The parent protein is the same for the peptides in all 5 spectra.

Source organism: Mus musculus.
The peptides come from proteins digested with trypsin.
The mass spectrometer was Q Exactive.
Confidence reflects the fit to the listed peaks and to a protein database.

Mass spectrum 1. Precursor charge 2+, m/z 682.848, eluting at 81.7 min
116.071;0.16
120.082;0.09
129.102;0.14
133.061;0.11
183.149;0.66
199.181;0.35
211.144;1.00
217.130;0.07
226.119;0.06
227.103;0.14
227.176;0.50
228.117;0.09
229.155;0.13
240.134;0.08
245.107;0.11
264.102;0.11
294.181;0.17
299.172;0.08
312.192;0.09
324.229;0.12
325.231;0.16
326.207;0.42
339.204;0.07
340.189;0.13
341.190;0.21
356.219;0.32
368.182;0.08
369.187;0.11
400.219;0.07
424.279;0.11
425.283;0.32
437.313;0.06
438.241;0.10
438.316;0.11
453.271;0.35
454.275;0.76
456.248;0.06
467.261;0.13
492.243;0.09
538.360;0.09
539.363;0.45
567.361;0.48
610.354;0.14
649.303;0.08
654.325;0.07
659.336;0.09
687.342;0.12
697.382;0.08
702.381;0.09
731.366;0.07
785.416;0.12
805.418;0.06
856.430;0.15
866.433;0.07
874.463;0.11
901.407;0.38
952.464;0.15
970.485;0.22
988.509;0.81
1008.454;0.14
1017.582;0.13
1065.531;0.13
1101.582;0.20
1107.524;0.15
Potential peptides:
#1 EKFSPLTANLMN: 99%
Interpreted peaks: imm F at 120.082; y1 at 133.061; b2-H2O at 240.134; y2 at 264.102; b4 at 492.243; b6 at 702.381; b7-H2O at 785.416; y8-NH3 at 856.430; b8 at 874.463; b9-H2O at 970.485; b9 at 988.509; b10 at 1101.582

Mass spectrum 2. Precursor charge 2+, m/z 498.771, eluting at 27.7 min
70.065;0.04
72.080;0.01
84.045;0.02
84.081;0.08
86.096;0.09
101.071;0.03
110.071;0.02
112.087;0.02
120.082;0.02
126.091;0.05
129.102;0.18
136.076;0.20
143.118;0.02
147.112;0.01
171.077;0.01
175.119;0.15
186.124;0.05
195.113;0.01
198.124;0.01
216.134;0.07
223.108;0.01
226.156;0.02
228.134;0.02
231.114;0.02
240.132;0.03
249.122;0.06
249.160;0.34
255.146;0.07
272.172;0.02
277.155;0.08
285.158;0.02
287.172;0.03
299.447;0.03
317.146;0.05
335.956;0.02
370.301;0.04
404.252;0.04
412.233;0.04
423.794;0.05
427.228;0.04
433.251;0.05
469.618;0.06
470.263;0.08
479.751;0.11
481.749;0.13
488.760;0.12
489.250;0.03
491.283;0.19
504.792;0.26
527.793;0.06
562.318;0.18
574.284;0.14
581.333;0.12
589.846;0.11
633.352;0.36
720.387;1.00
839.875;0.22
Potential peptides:
#1 LYSAASKEK: 99%
Interpreted peaks: imm E-H2O at 84.045; imm K-NH3 at 84.081; imm L/I at 86.096; y1-H2O at 129.102; imm Y at 136.076; y1 at 147.112; int(SK-H2O) at 198.124; int(SK) at 216.134; a2 at 249.160; b2 at 277.155; int(ASK) at 287.172; int(SAAS) at 317.146; y3 at 404.252; y4 at 491.283; y5 at 562.318; y6 at 633.352; y7 at 720.387

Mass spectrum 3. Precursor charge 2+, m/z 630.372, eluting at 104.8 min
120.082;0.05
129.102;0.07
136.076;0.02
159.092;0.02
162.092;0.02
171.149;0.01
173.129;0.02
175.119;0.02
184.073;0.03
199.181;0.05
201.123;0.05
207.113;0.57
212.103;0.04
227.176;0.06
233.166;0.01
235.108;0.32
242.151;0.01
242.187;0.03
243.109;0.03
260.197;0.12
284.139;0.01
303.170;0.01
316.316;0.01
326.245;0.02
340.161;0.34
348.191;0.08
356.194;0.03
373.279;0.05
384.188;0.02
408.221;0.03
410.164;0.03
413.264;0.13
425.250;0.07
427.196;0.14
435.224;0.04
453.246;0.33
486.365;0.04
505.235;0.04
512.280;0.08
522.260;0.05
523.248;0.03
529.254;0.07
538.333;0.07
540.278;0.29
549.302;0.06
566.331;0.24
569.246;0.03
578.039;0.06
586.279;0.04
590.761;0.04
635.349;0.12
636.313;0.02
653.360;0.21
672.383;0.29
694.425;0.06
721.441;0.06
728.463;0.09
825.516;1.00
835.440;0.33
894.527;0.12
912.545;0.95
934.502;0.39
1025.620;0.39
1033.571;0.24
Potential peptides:
#1 SFLSPNQILKL: 99%
Interpreted peaks: imm F at 120.082; int(LS-CO) at 173.129; int(IL-CO) at 199.181; int(LS) at 201.123; a2 at 207.113; int(PN) at 212.103; int(IL) at 227.176; b2 at 235.108; int(QI) at 242.151; y2-H2O at 242.187; int(NQ) at 243.109; y2 at 260.197; int(PNQ) at 340.161; b3 at 348.191; int(NQI) at 356.194; y3 at 373.279; y7²⁺ at 413.264; int(SPNQ) at 427.196; b4 at 435.224; int(PNQI) at 453.246; y4 at 486.365; int(PNQIL) at 566.331; int(PNQILK) at 694.425; y6 at 728.463; y7 at 825.516; y8-H2O at 894.527; y8 at 912.545; y9 at 1025.620

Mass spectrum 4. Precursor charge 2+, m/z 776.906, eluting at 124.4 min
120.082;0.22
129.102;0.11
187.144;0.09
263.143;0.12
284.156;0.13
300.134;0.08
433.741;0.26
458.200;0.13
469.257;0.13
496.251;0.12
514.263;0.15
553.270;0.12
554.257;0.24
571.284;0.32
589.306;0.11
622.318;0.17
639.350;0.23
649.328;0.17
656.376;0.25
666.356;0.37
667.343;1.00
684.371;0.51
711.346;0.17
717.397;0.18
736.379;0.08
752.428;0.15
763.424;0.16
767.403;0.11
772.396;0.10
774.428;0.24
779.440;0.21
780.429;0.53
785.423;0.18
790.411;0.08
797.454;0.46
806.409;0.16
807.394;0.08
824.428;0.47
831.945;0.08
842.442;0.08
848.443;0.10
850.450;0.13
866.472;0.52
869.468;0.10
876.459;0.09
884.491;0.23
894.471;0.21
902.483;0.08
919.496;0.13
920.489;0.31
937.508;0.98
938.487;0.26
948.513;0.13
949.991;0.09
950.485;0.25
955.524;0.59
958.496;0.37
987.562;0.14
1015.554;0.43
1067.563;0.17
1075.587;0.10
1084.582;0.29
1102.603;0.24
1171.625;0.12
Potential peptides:
#1 LGNTQGIISAFSTIM: 99%
Interpreted peaks: imm F at 120.082; y2 at 263.143; b5-H2O at 496.251; b5 at 514.263; b6-H2O at 553.270; b6-NH3 at 554.257; b6 at 571.284; a7 at 656.376; b7-H2O at 666.356; b7-NH3 at 667.343; b7 at 684.371; b8-H2O at 779.440; b8-NH3 at 780.429; b8 at 797.454; b9-H2O at 866.472; b9 at 884.491; b10-H2O at 937.508; b10-NH3 at 938.487; b10 at 955.524; b11-H2O at 1084.582; b11 at 1102.603; b12-H2O at 1171.625

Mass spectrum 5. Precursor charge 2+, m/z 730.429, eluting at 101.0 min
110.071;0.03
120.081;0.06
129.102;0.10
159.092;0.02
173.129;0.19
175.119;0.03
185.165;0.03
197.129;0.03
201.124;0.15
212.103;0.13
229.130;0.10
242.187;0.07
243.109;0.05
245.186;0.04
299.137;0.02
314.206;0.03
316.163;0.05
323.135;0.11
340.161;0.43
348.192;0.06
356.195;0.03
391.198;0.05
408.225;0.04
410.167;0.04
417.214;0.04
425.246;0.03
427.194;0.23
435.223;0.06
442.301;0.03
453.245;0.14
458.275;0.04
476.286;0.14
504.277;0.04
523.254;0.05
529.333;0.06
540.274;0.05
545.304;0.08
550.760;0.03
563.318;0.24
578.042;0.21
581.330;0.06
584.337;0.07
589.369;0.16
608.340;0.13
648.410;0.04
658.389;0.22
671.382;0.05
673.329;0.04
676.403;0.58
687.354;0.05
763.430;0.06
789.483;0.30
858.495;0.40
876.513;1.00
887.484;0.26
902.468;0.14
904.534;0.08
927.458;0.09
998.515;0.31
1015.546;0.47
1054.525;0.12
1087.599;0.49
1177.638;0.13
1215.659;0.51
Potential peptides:
#1 TVLKSFLSPNQIL: 99%
Interpreted peaks: imm F at 120.081; a2 at 173.129; b2 at 201.124; int(PN) at 212.103; int(LK) at 242.187; int(NQ) at 243.109; y2 at 245.186; int(SPN) at 299.137; b3 at 314.206; int(PNQ) at 340.161; int(SFL) at 348.192; int(SPNQ) at 427.194; int(SFLS) at 435.223; b4 at 442.301; int(PNQI) at 453.245; int(LKSF) at 476.286; b5 at 529.333; y5 at 584.337; b11²⁺ at 608.340; a6 at 648.410; b6-H2O at 658.389; b6 at 676.403; b7 at 789.483; b8-H2O at 858.495; b8 at 876.513; b10 at 1087.599; b11 at 1215.659

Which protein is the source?
ATP synthase peripheral stalk subunit OSCP, mitochondrial (Atp5po, Q9DB20).

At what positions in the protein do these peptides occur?
LYSAASKEK (45-53), EKFSPLTANLMN (99-110), LGNTQGIISAFSTIM (118-132), TVLKSFLSPNQIL (159-171), SFLSPNQILKL (163-173).

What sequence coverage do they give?
The peptides include 51 of the 213 residues of the protein (24%).